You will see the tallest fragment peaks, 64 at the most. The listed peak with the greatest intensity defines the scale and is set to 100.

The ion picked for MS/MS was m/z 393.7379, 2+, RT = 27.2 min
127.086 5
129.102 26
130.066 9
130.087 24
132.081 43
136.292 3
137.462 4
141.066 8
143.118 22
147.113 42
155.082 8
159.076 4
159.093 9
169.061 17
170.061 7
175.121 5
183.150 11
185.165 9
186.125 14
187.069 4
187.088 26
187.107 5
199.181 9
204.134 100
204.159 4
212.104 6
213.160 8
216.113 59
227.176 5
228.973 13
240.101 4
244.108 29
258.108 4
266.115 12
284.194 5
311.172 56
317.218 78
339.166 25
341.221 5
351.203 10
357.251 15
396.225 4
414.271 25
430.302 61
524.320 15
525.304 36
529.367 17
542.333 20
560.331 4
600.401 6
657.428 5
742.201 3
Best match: EGAVILGK (likely); else EGAVIIGK (long shot)
Observed mass: 785.461 Da
Identified fragments under the best match: y1-H2O at 129.102; y1-NH3 at 130.087; y1 at 147.113; a2 at 159.076; b2-H2O at 169.061; int. VI-CO at 185.165; y2-H2O at 186.125; b2 at 187.069; y2-NH3 at 187.107; int. IL-CO at 199.181; y2 at 204.134; int. VI at 213.160; int. IL at 227.176; b3-H2O at 240.101; b3 at 258.108; int. AVI at 284.194; y3 at 317.218; b4-H2O at 339.166; y4 at 430.302; y5 at 529.367; y6 at 600.401; y7 at 657.428

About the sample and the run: Sample details: organism: Metallosphaera javensis and Candidatus Micrarchaeota ARM-1; material: whole cells; treatment: co-culture with symbiont ARM-1. The protein sample was treated with trypsin for digestion. The spectra come from Orbitrap Exploris 480, and fragmentation was by HCD.